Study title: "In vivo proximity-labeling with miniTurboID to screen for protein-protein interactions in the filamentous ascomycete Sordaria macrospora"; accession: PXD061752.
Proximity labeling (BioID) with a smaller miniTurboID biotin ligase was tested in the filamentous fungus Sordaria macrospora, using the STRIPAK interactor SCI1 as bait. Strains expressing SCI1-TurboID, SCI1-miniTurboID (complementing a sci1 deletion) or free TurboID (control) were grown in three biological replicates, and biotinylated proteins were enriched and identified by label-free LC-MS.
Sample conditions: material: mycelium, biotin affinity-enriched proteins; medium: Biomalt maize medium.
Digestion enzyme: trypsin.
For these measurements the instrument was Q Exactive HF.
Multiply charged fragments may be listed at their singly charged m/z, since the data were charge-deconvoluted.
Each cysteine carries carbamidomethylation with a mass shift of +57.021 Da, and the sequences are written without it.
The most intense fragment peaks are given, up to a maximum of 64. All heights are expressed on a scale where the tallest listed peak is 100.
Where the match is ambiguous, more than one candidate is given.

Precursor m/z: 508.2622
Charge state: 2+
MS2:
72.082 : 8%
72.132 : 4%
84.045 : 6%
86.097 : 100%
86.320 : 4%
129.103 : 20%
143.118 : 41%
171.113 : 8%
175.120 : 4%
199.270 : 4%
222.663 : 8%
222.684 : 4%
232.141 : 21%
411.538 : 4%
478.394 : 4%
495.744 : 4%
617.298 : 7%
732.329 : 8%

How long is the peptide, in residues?
Number of residues: 10.

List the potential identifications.
#1 GLLDAQADGR 0.99

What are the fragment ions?
86.097: immonium L/I; 143.118: a2; 232.141: y2; 171.113: b2; 732.329: y7; 617.298: y6; 84.045: immonium Q-NH3; 175.120: y1